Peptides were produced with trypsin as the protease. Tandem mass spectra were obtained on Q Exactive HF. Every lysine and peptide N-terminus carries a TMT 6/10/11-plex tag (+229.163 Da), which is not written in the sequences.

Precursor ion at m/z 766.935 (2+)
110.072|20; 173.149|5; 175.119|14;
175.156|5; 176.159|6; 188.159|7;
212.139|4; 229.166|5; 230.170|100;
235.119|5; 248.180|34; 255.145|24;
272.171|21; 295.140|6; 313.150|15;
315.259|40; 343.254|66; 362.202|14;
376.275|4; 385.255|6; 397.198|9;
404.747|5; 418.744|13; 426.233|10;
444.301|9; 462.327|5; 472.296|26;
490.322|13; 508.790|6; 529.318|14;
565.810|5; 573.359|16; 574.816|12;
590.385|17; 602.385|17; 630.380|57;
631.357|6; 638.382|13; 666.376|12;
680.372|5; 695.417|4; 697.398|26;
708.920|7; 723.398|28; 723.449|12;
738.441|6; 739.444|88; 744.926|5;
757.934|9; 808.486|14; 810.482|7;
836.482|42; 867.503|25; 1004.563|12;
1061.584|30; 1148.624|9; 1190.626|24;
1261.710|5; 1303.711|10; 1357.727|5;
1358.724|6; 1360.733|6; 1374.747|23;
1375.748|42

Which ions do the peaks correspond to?
imm. H: 110.072
y1: 175.119
cleaved tag: 230.170
y2-17: 255.145
y2: 272.171
internal PTN-18: 295.140
internal PTN: 313.150
a1: 315.259
b1: 343.254
y3: 385.255
b6(2+): 418.744
internal LPTN: 426.233
a2: 444.301
b2: 472.296
b8-18(2+): 508.790
b3: 529.318
b9-18(2+): 565.810
b9(2+): 574.816
b10(2+): 631.357
a4: 638.382
b4: 666.376
y6-17: 680.372
y6: 697.398
b5: 723.398
precursor-18(2+): 757.934
a6: 808.486
y7: 810.482
b6: 836.482
y8: 867.503
y9: 1004.563
y10: 1061.584
b9: 1148.624
y11: 1190.626
b10: 1261.710

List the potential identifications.
LEGHGLPTNLPR 0.99